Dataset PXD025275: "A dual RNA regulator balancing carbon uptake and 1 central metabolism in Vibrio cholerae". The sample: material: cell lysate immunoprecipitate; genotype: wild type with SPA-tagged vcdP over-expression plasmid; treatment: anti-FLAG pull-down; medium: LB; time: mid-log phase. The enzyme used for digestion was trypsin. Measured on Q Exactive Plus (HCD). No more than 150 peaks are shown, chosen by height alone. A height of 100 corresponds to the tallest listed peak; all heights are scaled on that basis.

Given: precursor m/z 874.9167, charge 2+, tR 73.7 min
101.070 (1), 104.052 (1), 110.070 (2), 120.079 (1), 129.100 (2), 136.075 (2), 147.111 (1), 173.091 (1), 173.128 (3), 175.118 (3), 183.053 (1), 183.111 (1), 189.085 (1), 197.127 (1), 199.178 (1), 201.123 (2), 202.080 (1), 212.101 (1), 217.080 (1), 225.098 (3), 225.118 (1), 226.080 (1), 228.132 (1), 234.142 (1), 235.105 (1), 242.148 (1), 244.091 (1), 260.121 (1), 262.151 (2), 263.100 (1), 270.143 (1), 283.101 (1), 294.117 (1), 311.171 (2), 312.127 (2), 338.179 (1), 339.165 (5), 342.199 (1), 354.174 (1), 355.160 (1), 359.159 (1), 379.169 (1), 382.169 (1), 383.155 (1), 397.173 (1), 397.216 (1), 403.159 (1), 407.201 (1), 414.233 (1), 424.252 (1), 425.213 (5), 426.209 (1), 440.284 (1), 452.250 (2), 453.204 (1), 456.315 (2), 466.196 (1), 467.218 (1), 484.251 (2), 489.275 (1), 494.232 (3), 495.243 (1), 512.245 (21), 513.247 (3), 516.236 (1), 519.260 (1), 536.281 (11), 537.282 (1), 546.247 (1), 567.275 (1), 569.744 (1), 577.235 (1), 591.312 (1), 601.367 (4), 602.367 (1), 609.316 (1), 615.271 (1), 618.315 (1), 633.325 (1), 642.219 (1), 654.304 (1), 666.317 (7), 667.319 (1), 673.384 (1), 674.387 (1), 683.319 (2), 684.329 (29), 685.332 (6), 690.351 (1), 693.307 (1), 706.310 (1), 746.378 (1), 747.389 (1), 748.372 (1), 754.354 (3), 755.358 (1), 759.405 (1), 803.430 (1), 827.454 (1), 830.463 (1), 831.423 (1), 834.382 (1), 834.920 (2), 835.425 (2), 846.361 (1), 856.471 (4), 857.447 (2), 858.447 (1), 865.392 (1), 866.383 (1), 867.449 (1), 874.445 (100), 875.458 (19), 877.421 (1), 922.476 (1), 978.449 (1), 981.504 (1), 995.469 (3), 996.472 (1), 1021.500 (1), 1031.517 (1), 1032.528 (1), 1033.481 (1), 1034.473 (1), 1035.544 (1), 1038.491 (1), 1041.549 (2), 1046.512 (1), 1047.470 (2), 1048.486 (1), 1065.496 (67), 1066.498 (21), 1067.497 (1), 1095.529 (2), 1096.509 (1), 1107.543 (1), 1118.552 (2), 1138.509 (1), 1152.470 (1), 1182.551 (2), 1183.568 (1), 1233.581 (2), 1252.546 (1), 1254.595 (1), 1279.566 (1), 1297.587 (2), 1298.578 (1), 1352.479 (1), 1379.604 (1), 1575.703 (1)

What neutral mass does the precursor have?
The value is 1747.819 Da, the product of (m/z − 1.00728) and 2.

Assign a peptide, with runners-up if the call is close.
* (-17.03)-QNLLDSGGNLAM(+15.99)PTYR, probability 99%

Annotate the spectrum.
mz,ion
175.12,y1 +R
338.18,y2 +Y
536.28,y4 +PT
683.32,y5 +M(+15.99)
754.35,y6 +A
867.45,y7 +L
1038.49,y9 +GN
1095.53,y10 +G
1182.55,y11 +S
1297.59,y12 +D
226.08,b2 +(-17.03)-QN
339.17,b3 +L
452.25,b4 +L
567.28,b5 +D
654.30,b6 +S
995.47,b10
519.26,y4-NH3
690.35,y6-CH4SO
1031.52,y10-CH4SO
1118.55,y11-CH4SO
1233.58,y12-CH4SO
1279.57,y12-H2O
693.31,b7-H2O
978.45,b10-NH3
1048.49,b11-H2O
311.17,a3
424.25,a4
101.07,imm. Q
104.05,imm. M
136.08,imm. Y
537.28,y4 13C
755.36,y6 13C
996.47,b10 13C
1032.53,y10-CH4SO 13C

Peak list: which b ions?
b2, b3, b4, b5, b6 and b10.